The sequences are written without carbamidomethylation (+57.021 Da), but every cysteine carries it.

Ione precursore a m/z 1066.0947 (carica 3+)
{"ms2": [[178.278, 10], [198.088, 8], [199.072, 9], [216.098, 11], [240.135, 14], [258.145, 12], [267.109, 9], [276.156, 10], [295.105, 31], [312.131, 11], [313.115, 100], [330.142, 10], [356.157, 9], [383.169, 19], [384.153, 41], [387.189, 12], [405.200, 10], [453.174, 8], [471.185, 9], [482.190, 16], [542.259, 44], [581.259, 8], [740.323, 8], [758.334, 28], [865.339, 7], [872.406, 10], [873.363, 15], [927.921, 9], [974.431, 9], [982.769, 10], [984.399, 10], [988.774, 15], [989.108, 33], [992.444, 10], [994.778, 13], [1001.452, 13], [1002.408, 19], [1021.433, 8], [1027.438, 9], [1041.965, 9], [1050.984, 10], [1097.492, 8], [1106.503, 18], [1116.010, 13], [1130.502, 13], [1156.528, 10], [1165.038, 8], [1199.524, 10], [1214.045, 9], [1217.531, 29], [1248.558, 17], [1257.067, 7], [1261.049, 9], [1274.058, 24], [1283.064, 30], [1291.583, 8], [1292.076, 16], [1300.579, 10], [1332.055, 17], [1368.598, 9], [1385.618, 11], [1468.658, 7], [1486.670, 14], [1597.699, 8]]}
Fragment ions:
276.156,y2 +EK
405.200,y3 +E
542.259,y4 +H
758.334,y6 +TD
873.363,y7 +D
1002.408,y8 +E
1130.502,y9 +K
1217.531,y10 +S
216.098,b2 +QS
330.142,b3 +N
258.145,y2-H2O
387.189,y3-H2O
740.323,y6-H2O
984.399,y8-H2O
1199.524,y10-H2O
1486.670,y13-H3PO4
872.406,y15-H3PO4^2
1001.452,y17-H3PO4^2
1050.984,y18-H3PO4^2
1165.038,y20-H3PO4^2
198.088,b2-H2O
199.072,b2-NH3
312.131,b3-H2O
313.115,b3-NH3
383.169,b4-H2O
384.153,b4-NH3
471.185,b5-NH3
1385.618,b13-H3PO4
267.109,int. HE
Assignment: QSNASS(+79.97)DVEVEEKETS(+79.97)VSKEDTDHEEK - 0.65 or QSNASS(+79.97)DVEVEEKET(+79.97)SVSKEDTDHEEK - 0.15 or QSNAS(+79.97)SDVEVEEKETS(+79.97)VSKEDTDHEEK - 0.05 or QSNASS(+79.97)DVEVEEKETSVS(+79.97)KEDTDHEEK - 0.05

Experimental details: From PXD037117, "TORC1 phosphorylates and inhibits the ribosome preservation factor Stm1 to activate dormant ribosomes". Species listed for the study: Saccharomyces cerevisiae and Homo sapiens. Data were collected on Orbitrap Fusion Lumos.